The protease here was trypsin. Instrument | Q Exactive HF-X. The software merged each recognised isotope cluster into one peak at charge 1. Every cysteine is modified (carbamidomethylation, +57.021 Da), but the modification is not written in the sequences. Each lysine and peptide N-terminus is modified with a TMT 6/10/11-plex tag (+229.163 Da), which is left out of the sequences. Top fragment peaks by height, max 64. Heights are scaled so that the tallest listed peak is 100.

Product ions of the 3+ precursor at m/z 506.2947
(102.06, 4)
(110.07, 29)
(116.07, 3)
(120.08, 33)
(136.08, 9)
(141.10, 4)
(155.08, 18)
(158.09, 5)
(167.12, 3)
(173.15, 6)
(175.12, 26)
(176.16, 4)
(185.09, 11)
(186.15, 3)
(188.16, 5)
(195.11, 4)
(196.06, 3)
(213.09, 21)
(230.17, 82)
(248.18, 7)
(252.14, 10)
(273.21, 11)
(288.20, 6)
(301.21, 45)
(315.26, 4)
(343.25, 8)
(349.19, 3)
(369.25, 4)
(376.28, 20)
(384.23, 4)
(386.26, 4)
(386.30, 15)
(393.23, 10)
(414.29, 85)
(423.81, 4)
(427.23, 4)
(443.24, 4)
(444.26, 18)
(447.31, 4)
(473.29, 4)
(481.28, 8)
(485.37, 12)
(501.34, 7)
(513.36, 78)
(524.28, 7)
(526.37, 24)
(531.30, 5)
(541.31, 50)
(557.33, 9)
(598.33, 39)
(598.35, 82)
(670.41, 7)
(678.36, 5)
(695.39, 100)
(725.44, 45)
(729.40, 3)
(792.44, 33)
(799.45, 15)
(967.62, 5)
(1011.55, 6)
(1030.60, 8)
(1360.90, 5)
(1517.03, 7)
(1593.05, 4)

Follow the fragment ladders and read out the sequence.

For the precursor at m/z 506.2947 in charge state 3+, the neutral mass is 1515.862 Da.

y series | from C-terminus | start H2O + H+ (19.018):
y1 175.12: +156.10 = R
y? 444.26: +269.14 = a stretch that the mass alone does not identify
y? 541.31: +97.05 = P
y? 598.33: +57.02 = G
y? 695.39: +97.06 = P
y? 792.44: +97.05 = P
End of the y ladder to MH+: 724.43 = a stretch that the mass alone does not identify

b series, read from the N-terminus, starting from a proton (1.007):
b1 301.21: +300.20 = A with the terminal +229.16
b2 414.29: +113.08 = L/I
b3 513.36: +99.07 = V
b5 725.44: +212.08 = a gap that may be D + P (this step gives no order)

So far the sequence reads ALV[212.08 Da]PPGP[269.14 Da]R, with masses in place of the unread parts. L stands for leucine or isoleucine, which have the same mass.

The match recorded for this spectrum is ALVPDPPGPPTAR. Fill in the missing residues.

212.08 = PD (calculated 212.080)
269.14 = PTA (calculated 269.138)
The peptide's calculated mass is 1515.861 Da.

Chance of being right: 99%
Matched peaks: 695.39: y7, 414.29: b2, 230.17: cleaved tag, 513.36: b3, 541.31: y5, 725.44: b5, 301.21: b1, 598.33: y6, 792.44: y8, 175.12: y1, 213.09: int. PD, 155.08: int. PG, 444.26: y4, 386.30: a2, 485.37: a3, 273.21: a1, 185.09: int. PD-CO, 252.14: int. PPG, 524.28: y5-NH3, 158.09: y1-NH3, 678.36: y7-NH3, 195.11: int. PP, 427.23: y4-NH3, 167.12: int. PP-CO, 349.19: int. PPGP